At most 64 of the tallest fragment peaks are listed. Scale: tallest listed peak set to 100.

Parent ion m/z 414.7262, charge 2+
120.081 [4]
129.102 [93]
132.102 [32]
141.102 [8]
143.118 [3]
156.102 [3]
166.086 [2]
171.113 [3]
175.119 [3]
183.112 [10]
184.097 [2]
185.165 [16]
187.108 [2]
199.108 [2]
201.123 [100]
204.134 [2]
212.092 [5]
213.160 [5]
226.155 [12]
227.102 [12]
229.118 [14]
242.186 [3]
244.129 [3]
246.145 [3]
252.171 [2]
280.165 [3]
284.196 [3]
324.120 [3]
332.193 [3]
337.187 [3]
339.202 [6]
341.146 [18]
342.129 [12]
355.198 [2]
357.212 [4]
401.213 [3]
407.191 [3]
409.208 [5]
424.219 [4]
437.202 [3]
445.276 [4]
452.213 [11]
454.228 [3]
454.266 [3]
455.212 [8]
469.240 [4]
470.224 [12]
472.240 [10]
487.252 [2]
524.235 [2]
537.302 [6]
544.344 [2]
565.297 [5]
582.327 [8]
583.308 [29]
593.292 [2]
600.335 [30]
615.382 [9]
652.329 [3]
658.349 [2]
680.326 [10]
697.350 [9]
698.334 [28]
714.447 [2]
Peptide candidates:
1) DIKPENI [25%]
2) DLKPENI [25%]
3) DLKPENL [25%]
4) DIKPENL [25%]
Mass alone cannot separate the I and L versions.
Neutral mass: 827.438 Da
What each peak is (first sequence):
132.10  y(1) +I
246.15  y(2) +N
472.24  y(4) +PE
600.34  y(5) +K
229.12  b(2) +DI
357.21  b(3) +K
454.27  b(4) +P
583.31  b(5) +E
697.35  b(6) +N
454.23  y(4)-H2O
455.21  y(4)-NH3
582.33  y(5)-H2O
339.20  b(3)-H2O
565.30  b(5)-H2O
680.33  b(6)-NH3
201.12  a(2)
199.11  internal PE-CO
226.16  internal KP
227.10  internal PE
242.19  internal IK
337.19  internal KPE-H2O
341.15  internal PEN
355.20  internal KPE
469.24  internal KPEN

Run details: Organism(s): Homo sapiens. The sample: material: brain; extract: sarkosyl-insoluble fraction; clinical group: Parkinson's disease; method: label-free LC-MS/MS, Q Exactive Plus. Cleaved with trypsin. MS/MS fragmentation: HCD.